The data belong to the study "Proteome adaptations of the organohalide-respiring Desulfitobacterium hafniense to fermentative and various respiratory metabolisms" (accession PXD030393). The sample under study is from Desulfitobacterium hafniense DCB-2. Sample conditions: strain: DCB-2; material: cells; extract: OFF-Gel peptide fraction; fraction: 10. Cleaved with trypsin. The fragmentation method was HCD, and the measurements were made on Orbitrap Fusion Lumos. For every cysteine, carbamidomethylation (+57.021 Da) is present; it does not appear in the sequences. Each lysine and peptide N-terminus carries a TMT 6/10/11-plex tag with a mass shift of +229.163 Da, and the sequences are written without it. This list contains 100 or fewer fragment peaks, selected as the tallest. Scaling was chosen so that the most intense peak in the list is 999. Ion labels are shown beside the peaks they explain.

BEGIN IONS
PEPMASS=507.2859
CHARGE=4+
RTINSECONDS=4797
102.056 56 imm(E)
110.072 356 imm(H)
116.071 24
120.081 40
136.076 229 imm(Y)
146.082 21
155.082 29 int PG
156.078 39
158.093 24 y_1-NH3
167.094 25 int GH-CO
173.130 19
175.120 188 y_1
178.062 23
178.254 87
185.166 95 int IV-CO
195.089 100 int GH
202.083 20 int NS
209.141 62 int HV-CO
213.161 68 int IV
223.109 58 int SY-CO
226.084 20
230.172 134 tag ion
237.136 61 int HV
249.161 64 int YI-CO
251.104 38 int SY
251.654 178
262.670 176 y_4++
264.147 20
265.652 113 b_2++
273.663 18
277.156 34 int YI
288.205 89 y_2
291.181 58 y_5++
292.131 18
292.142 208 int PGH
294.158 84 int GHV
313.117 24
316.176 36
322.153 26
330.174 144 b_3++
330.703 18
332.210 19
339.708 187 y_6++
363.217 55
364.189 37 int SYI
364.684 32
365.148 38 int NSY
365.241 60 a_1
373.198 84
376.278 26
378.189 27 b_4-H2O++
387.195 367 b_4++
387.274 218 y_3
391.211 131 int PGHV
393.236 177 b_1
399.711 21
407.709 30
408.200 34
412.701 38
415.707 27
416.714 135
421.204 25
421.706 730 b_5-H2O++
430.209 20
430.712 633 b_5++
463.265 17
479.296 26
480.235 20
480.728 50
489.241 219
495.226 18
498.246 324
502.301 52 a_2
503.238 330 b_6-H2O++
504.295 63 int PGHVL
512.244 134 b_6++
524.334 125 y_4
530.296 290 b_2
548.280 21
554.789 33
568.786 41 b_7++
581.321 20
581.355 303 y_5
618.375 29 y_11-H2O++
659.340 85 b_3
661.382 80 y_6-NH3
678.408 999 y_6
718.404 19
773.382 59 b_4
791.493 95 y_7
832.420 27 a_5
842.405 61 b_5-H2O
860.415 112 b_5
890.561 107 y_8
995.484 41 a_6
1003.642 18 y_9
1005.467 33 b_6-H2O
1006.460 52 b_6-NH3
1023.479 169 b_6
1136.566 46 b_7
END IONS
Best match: YHENSYIVIPGHVLR
Conf.: secure, 99%
PTMs: only the fixed ones | Elemental formula: C91[13C]4H145N24[15N]O24 | Calculated mass: 2025.0999 Da | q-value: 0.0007 | Measured neutral mass: 2025.114 Da | Order taken from the database: none